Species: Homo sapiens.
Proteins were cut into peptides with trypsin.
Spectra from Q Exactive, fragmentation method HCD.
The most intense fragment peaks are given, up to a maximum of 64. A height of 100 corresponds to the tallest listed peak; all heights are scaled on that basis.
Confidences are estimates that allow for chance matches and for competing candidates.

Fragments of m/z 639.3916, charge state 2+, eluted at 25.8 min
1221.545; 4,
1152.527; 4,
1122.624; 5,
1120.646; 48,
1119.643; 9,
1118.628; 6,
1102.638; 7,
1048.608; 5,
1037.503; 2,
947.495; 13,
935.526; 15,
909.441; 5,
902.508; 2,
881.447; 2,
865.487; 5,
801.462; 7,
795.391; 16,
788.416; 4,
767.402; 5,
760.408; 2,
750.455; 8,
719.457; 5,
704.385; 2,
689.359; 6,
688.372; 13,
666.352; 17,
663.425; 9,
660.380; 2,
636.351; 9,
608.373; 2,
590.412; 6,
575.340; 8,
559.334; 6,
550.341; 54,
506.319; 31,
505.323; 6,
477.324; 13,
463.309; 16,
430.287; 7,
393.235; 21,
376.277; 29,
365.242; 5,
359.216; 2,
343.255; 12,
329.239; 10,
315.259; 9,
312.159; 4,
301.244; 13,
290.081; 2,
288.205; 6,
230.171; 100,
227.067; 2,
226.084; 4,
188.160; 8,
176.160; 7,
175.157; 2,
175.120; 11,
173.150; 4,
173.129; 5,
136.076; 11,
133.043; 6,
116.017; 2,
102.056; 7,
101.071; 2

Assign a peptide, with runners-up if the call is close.
(tmt)-ISEEITK(tmt)
Match confidence: probable, 95%

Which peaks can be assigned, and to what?
230.171 whole tag
376.277 y1
935.526 y6
688.372 b4
477.324 y2
343.255 b1
315.259 a1
801.462 b5
102.056 immonium E
430.287 b2
590.412 y3
559.334 b3
719.457 y4
660.380 a4
902.508 b6

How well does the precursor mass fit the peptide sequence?
m/z (calc) = 639.3895; error = +3.3 ppm.

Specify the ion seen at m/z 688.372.
Peak m/z 688.372 -> b4: the first 4 residues (ISEE), charge 1+.

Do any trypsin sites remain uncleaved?
Zero.